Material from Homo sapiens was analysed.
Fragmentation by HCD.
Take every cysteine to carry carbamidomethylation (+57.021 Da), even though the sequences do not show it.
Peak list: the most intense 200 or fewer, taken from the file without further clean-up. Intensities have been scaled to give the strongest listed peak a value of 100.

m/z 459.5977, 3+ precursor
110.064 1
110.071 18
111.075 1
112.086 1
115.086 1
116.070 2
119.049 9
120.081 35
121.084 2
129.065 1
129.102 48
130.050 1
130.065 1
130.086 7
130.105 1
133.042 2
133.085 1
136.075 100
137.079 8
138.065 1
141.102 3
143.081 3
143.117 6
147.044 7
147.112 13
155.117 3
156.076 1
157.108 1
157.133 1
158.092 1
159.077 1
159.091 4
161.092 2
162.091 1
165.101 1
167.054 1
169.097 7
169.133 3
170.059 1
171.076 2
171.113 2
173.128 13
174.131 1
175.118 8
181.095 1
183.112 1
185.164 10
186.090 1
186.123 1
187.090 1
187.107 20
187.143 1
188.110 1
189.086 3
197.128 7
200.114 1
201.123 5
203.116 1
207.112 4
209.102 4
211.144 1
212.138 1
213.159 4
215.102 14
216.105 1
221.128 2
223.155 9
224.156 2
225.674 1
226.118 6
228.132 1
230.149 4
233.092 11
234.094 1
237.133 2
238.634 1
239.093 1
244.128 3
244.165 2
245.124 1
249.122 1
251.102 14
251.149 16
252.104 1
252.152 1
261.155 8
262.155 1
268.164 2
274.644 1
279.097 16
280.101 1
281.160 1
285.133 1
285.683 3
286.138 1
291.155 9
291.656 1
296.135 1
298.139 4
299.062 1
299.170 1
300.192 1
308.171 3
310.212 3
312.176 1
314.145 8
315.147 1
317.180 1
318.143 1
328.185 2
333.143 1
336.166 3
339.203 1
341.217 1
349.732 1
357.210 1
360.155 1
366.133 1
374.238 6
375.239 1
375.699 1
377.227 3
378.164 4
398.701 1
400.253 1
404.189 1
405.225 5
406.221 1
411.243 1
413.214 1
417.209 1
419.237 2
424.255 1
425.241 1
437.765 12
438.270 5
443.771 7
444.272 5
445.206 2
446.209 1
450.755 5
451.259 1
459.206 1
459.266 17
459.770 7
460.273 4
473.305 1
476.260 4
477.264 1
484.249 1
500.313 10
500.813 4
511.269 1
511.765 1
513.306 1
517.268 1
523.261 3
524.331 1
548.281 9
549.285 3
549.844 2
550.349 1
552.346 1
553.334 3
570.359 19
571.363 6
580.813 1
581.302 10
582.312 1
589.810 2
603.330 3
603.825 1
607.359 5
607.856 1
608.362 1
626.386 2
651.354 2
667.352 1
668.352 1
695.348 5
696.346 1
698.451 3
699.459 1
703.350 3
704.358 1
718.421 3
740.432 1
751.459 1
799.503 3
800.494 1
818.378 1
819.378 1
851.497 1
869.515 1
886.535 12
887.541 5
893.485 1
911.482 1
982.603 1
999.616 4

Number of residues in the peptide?
Its length is 12 residues.

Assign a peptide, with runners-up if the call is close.
YDVLSTKPVLNK
Match confidence: 99%

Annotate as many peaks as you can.
129.10: y1-H2O
130.09: y1-NH3
136.08: imm Y
137.08: imm Y M+1
147.11: y1
244.13: y2-NH3
251.10: a2
252.10: a2 M+1
261.16: y2
279.10: b2
280.10: b2 M+1
285.68: y5 2+
299.17: internal STK-H2O
300.19: internal VLS
310.21: internal PVL
317.18: internal STK
328.19: internal DVL
341.22: y6-NH3 2+
349.73: y6 2+
357.21: y3-NH3
360.16: b3-H2O
374.24: y3
375.24: y3 M+1
378.16: b3
400.25: y7 2+
424.26: internal PVLN
443.77: y8 2+
444.27: y8 2+ M+1
473.31: y4
500.31: y9 2+
500.81: y9 2+ M+1
549.84: y10 2+
550.35: y10 2+ M+1
553.33: y5-NH3
570.36: y5
571.36: y5 M+1
607.36: y11 2+
607.86: y11 2+ M+1
608.36: y11 2+ M+2
698.45: y6
699.46: y6 M+1
799.50: y7
886.54: y8
887.54: y8 M+1
999.62: y9